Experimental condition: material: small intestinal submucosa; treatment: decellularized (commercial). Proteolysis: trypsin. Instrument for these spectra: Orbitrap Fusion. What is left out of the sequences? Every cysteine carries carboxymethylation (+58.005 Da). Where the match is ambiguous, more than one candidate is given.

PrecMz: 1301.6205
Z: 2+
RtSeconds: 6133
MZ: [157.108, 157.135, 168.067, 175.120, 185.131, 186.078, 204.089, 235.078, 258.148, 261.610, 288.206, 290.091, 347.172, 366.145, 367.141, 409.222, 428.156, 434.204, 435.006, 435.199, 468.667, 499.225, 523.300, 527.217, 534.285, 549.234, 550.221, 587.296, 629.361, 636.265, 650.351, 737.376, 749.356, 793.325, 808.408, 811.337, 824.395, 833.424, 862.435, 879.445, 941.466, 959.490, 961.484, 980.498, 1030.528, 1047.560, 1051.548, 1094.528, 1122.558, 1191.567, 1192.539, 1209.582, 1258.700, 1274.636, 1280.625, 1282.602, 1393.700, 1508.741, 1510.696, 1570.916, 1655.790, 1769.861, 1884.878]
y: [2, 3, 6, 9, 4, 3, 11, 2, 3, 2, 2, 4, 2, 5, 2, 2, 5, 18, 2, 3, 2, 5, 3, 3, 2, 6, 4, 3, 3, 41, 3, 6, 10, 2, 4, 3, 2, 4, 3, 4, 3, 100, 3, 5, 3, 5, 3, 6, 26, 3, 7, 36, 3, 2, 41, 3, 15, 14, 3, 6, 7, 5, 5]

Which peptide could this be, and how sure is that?
ALVSSM[+15.9949]LDNFDIASYPLISDSGDR
Probability correct: 0.99

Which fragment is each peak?
y1-H2O (157.108), a2 (157.135), y1 (175.120), b2 (185.131), internal-SM[+15.9949] (235.078), y3 (347.172), y4 (434.204), y5 (549.234), b6-H2O (587.296), y6 (636.265), y7 (749.356), b8 (833.424), y8 (862.435), y9-H2O (941.466), y9 (959.490), b10-CH4SO (1030.528), b10 (1094.528), y10 (1122.558), y11-H2O (1191.567), b11-NH3 (1192.539), y11 (1209.582), y12 (1280.625), y13 (1393.700), y14 (1508.741), y15 (1655.790), y16 (1769.861), y17 (1884.878)